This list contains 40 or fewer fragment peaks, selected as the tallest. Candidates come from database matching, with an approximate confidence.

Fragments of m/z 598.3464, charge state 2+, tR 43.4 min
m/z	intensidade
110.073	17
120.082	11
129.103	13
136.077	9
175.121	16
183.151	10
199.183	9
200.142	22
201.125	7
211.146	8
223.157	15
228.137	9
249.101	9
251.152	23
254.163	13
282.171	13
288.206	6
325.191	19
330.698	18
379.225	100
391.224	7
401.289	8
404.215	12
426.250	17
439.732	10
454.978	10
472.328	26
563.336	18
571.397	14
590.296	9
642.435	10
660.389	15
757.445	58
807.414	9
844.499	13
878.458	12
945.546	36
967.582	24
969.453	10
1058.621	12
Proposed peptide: HLTSDAVALLR
Estimated confidence: 99%
Monoisotopic mass: 1194.6721 Da; Precursor error: +5.2 ppm; Matched intensity: 29%; Cleavages seen: 9 of 10; Protein match: Epidermal growth factor receptor kinase substrate 8-like protein 1 (EPS8L1, Q8TE68); Location: 373-383; Measured neutral mass: 1194.678 Da
Marked peaks: {"110.07": "Imm-H", "175.12": "y1", "223.16": "a2", "251.15": "b2", "288.21": "y2", "401.29": "y3", "472.33": "y4", "571.40": "y5", "642.44": "y6", "844.50": "y8", "945.55": "y9", "1058.62": "y10"}

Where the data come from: The specimen is from Homo sapiens. Fragmentation technique: HCD.